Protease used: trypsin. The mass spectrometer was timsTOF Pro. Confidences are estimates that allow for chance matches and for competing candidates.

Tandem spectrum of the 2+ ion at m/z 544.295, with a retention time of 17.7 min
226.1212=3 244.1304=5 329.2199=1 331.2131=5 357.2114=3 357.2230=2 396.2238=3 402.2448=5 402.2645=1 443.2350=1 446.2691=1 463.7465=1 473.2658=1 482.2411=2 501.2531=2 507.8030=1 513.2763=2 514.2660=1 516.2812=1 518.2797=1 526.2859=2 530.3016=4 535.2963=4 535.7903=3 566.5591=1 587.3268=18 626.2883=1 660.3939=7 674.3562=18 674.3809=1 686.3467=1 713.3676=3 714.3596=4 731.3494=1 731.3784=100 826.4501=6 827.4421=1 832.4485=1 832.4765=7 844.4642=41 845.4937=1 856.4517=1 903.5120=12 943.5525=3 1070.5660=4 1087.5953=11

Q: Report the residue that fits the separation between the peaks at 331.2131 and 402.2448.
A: The difference is 71.0317, which corresponds to alanine (A), residue mass 71.0371.

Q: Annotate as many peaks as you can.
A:
ion	m/z
y3	331.21
y4	402.24
y5	530.30
y6	587.33
y7	674.36
y8	731.38
y9	844.46
b3	244.13
b4	357.21
b8	686.35
b10	856.45
y5-NH3	513.28
y8-H2O	713.37
y8-NH3	714.36
y9-H2O	826.45
y9-NH3	827.44
b3-H2O	226.12
b5-H2O	396.22
a4	329.22
parent-H2O++	535.30
parent-NH3++	535.79

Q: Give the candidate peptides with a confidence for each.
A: GSVLGSGQAVGR - 0.99